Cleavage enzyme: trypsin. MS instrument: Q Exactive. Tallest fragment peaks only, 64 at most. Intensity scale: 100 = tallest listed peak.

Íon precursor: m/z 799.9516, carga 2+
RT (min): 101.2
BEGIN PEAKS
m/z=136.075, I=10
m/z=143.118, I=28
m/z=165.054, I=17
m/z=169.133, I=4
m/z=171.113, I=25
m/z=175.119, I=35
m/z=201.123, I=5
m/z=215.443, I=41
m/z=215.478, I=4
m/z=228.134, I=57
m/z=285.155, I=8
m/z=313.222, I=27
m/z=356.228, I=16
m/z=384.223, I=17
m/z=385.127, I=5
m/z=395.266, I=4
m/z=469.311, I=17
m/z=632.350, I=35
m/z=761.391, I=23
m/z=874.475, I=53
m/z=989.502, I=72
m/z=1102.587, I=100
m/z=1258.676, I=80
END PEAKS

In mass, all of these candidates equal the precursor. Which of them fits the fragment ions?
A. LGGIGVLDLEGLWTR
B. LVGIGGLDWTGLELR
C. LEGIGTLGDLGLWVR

Answer: A

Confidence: very strong
Marked peaks: y9 (1102.59), y11 (1258.68), y8 (989.50), b3 (228.13), y7 (874.48), y5 (632.35), y1 (175.12), a2 (143.12), b2 (171.11), y6 (761.39), internal GGIG (285.16)